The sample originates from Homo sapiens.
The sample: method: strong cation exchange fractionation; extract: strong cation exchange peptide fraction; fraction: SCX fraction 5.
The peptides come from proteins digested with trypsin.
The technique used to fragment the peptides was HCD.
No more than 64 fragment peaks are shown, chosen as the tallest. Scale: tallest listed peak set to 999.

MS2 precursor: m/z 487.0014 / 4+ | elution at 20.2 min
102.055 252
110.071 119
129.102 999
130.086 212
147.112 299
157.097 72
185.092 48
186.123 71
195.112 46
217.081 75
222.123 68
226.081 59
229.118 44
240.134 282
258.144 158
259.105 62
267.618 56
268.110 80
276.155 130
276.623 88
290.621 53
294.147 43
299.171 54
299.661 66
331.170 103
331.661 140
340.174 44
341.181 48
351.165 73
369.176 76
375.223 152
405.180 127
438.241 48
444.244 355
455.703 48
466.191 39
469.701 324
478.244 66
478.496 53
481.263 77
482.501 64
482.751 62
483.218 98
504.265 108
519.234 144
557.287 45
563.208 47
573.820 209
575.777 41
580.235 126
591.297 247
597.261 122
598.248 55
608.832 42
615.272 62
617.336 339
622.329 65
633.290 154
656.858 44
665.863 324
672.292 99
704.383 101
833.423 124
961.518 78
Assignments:
a1	102.055
y1-H2O	129.102
y1-NH3	130.086
y1	147.112
b3-H2O(2+)	185.092
internal GK	186.123
internal SE	217.081
internal EV	229.118
b2-H2O	240.134
b2	258.144
y2	276.155
b3-H2O	369.176
y3	375.223
y12(3+)	444.244
y8(2+)	481.263
parent-H2O(4+)	482.501
parent-H2O(4+)+i	482.751
b4-H2O	483.218
y4	504.265
b15(3+)	557.287
y10(2+)	573.820
y5	591.297
b5-H2O	597.261
b5-NH3	598.248
b5	615.272
y11(2+)	617.336
y12-H2O(2+)	656.858
y12(2+)	665.863
y6	704.383
y7	833.423
y8	961.518
Proposed peptides: {"EKENNPSGKKELSEVEK": 0.99}
Modifications: none; Chemical formula: C81H137N23O32; Error: -1.8 ppm; Explained intensity: 66%; Organism: Homo sapiens; Neutral mass: 1943.976 Da